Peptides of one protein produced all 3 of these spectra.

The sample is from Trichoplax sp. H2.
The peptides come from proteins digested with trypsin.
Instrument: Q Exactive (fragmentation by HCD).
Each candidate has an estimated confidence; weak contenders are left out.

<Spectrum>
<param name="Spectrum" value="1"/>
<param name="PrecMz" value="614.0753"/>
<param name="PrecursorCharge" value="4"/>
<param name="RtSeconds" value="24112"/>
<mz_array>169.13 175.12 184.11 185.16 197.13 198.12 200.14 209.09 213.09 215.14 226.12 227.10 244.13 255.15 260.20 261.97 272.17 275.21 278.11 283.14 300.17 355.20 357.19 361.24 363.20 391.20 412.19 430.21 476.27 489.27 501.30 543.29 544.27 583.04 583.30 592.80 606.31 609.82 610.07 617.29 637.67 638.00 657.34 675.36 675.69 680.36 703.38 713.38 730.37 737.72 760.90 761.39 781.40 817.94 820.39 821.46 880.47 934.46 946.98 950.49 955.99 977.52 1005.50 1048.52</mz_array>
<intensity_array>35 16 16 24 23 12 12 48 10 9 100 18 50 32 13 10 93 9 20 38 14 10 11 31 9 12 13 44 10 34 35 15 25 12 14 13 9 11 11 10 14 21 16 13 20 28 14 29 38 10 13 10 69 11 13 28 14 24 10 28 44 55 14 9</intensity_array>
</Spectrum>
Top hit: DKWIGGYLDKDGKPVTGFDTLK
Chance of being right: 99%
Identified fragments:
* 169.13 = internal-PV-CO
* 197.13 = internal-PV
* 215.14 = internal-TL
* 226.12 = b(2)-H2O+
* 227.10 = b(2)-NH3+
* 244.13 = b(2)+
* 260.20 = y(2)+
* 272.17 = internal-WI-CO
* 278.11 = internal-GGY
* 300.17 = internal-WI
* 355.20 = internal-PVTG
* 357.19 = internal-WIG
* 361.24 = y(3)+
* 391.20 = internal-IGGY
* 412.19 = b(3)-H2O+
* 430.21 = b(3)+
* 476.27 = y(4)+
* 489.27 = y(9)++
* 543.29 = b(4)+
* 606.31 = y(5)-NH3+
* 609.82 = parent-NH3++++
* 610.07 = parent-NH3++++ isotope
* 617.29 = internal-PVTGFD
* 637.67 = y(18)+++
* 638.00 = y(18)+++ isotope
* 675.36 = y(19)+++
* 675.69 = y(19)+++ isotope
* 680.36 = y(6)+
* 703.38 = y(13)++
* 730.37 = b(13)-NH3++
* 760.90 = y(14)++
* 781.40 = y(7)+
* 820.39 = b(7)+
* 880.47 = y(8)+
* 946.98 = y(18)-H2O++
* 955.99 = y(18)++
* 977.52 = y(9)+

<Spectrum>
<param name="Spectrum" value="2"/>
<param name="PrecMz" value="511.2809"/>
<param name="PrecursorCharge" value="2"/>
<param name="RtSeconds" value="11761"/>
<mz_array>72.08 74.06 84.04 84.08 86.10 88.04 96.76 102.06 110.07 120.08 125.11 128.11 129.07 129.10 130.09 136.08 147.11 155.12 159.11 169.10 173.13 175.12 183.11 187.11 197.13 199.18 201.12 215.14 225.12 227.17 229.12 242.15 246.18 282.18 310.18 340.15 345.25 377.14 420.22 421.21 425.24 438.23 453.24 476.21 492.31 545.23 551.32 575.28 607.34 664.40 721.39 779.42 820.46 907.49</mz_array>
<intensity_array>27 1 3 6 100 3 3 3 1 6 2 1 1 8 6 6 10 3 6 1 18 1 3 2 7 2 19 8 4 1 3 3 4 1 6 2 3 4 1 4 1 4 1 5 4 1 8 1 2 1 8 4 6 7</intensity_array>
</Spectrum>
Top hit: ELDLLQYK
Chance of being right: 99%
Identified fragments:
* 84.04 = immonium E-H2O
* 84.08 = immonium K-NH3
* 86.10 = immonium L/I
* 88.04 = immonium D
* 102.06 = a(1)+
* 129.10 = y(1)-H2O+
* 130.09 = y(1)-NH3+
* 136.08 = immonium Y
* 147.11 = y(1)+
* 199.18 = internal-LL-CO
* 215.14 = a(2)+
* 225.12 = b(2)-H2O+
* 227.17 = internal-LL
* 229.12 = internal-LD
* 242.15 = internal-LQ
* 310.18 = y(2)+
* 340.15 = b(3)-H2O+
* 420.22 = y(3)-H2O+
* 421.21 = y(3)-NH3+
* 438.23 = y(3)+
* 453.24 = b(4)-H2O+
* 551.32 = y(4)+
* 664.40 = y(5)+
* 779.42 = y(6)+
Probably co-isolated: LSVNDFVVK (2+, m/z 510.79): b(2)+ 201.12, y(2)+ 246.18, y(3)+ 345.25, y(4)+ 492.31, y(5)+ 607.34, y(6)+ 721.39, y(7)+ 820.46, y(8)+ 907.49

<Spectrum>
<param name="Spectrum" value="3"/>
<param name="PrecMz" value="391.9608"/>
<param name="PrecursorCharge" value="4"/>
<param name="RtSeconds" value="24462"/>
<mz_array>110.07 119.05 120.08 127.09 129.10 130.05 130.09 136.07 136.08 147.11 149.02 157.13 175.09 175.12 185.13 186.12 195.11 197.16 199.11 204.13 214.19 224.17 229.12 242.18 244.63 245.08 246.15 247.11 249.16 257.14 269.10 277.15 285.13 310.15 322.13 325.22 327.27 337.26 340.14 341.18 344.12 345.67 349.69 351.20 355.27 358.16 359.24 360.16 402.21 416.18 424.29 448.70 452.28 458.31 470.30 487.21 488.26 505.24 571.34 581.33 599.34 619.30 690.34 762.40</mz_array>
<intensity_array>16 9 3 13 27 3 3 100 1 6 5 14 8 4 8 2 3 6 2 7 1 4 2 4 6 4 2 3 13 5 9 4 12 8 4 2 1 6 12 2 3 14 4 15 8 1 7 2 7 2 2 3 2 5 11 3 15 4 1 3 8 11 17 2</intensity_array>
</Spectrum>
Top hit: KLLDEYLAMHFGK
Chance of being right: 99%
Identified fragments:
* 110.07 = immonium H
* 120.08 = immonium F
* 129.10 = y(1)-H2O+
* 130.09 = y(1)-NH3+
* 136.07 = immonium Y
* 147.11 = y(1)+
* 157.13 = internal-LA-CO
* 185.13 = internal-LA
* 186.12 = y(2)-H2O+
* 204.13 = y(2)+
* 214.19 = a(2)+
* 224.17 = b(2)-H2O+
* 229.12 = internal-LD
* 242.18 = b(2)+
* 244.63 = y(4)++
* 245.08 = internal-DE
* 249.16 = internal-YL-CO
* 257.14 = internal-HF-CO
* 269.10 = internal-MH
* 277.15 = internal-YL
* 285.13 = internal-HF
* 310.15 = y(5)++
* 327.27 = a(3)+
* 337.26 = b(3)-H2O+
* 340.14 = internal-AMH
* 345.67 = y(6)++
* 351.20 = y(3)+
* 355.27 = b(3)+
* 358.16 = internal-LDE
* 402.21 = y(7)++
* 416.18 = internal-MHF
* 452.28 = b(4)-H2O+
* 470.30 = b(4)+
* 487.21 = internal-AMHF
* 488.26 = y(4)+
* 571.34 = a(5)+
* 581.33 = b(5)-H2O+
* 599.34 = b(5)+
* 619.30 = y(5)+
* 690.34 = y(6)+
* 762.40 = b(6)+

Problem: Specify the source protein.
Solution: Methyltransferase type 11 domain-containing protein (TRIADDRAFT_57054, B3S0H9, Trichoplax adhaerens).

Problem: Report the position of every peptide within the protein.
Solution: KLLDEYLAMHFGK (52-64), ELDLLQYK (65-72), DKWIGGYLDKDGKPVTGFDTLK (236-257).

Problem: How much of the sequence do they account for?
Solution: Sequence coverage: 43/298 residues, 14%.